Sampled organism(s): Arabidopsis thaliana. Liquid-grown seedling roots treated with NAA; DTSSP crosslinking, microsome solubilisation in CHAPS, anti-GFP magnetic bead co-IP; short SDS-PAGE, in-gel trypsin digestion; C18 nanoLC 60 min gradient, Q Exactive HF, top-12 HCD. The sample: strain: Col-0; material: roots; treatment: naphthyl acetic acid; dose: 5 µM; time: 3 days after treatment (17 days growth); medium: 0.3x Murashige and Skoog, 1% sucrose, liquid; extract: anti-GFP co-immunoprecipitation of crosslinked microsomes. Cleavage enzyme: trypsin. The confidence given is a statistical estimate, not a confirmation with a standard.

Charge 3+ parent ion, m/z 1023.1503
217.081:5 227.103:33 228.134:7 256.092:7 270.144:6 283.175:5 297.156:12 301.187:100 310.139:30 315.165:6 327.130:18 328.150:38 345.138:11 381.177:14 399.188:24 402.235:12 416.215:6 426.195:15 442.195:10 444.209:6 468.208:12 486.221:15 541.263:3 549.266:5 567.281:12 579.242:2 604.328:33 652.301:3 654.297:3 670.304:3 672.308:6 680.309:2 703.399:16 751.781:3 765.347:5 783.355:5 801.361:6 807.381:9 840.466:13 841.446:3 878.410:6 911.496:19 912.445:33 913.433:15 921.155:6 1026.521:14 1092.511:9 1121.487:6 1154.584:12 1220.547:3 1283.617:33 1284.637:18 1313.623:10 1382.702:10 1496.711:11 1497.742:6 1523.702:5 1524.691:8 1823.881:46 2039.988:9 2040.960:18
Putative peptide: VAGSEPETASVSEPTENVEQDAHVTTTPGK [99%]
Mods: none | Calculated monoisotopic mass: 3066.4265 Da | Intensity explained: 73% | Bonds covered: 17 of 29 | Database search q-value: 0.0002 | Source protein: Membrane steroid-binding protein 1 (MSBP1, Q9XFM6) | Neutral mass: 3066.429 Da | Order not fixed by the main ion series: V1-G3, T8-E13, P14-E16, P28-K30
Annotation:
  217.081 internal-SE
  227.103 internal-EP
  228.134 b3
  283.175 y3-18
  297.156 b4-18
  301.187 y3
  310.139 internal-PET-18
  315.165 b4
  327.130 internal-TEN-18
  328.150 internal-PET
  345.138 internal-TEN
  399.188 internal-PETA
  402.235 y4
  416.215 a5
  426.195 b5-18
  442.195 internal-PTEN
  444.209 b5
  486.221 internal-PETAS
  541.263 b6
  604.328 y6
  652.301 b7-18
  670.304 b7
  703.399 y7
  840.466 y8
  911.496 y9
  912.445 y17^2
  1026.521 y10
  1154.584 y11
  1283.617 y12
  1382.702 y13
  1496.711 y14
  1823.881 y17